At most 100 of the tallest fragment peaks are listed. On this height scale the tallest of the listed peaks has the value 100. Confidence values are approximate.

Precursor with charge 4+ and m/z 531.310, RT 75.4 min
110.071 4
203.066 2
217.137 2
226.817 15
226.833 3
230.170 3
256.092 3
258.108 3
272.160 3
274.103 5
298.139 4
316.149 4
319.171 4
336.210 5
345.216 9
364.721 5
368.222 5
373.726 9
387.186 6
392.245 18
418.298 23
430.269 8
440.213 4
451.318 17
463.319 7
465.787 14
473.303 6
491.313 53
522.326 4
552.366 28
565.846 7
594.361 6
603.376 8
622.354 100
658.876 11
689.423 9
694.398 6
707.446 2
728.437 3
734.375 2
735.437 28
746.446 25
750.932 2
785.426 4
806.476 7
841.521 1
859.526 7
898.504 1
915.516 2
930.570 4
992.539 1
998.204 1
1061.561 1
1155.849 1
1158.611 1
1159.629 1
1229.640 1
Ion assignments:
110.071 → imm(H)
203.066 → internal DS
256.092 → internal ADS-H2O
258.108 → internal AAD
272.160 → internal SIA
274.103 → internal ADS
298.139 → internal DSI-H2O
316.149 → internal DSI
336.210 → y3-H2O^2+
345.216 → y3^2+
364.721 → y4-H2O^2+
373.726 → y4^2+
387.186 → internal ADSI
392.245 → b1
430.269 → y5^2+
451.318 → y1
463.319 → a2
465.787 → y6^2+
473.303 → b2-H2O
491.313 → b2
522.326 → y7^2+
552.366 → y2
565.846 → y8^2+
594.361 → a3
622.354 → b3
658.876 → y10^2+
689.423 → y3
694.398 → y11^2+
707.446 → a4
728.437 → y4-H2O
735.437 → b4
746.446 → y4
750.932 → y12^2+
806.476 → b5
841.521 → y5-H2O
859.526 → y5
930.570 → y6
992.539 → b7
1061.561 → b8-H2O
Top candidate: (tmtpro)-SVMLAADSIALGHTK(tmtpro)
Assignment confidence: confident, 99%
Modified residues: a TMTpro tag on the N-terminus and a TMTpro tag on K15 | Elemental formula: C81[13C]14H162N20[15N]4O27S | Monoisotopic mass: 2121.2113 Da | Bond coverage: 13 of 14 | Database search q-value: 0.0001 | Organism: Bdellovibrio bacteriovorus

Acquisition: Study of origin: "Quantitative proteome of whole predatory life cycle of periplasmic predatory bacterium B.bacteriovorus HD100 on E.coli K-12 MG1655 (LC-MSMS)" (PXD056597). Sample organism: Bdellovibrio bacteriovorus HD100. Sample conditions: strain: HD100 and K-12 MG1655; material: cell pellet; genotype: wild type; medium: Ca/HEPES buffer. Enzymatic digestion was performed using trypsin. The measurements were made on Orbitrap Fusion Lumos.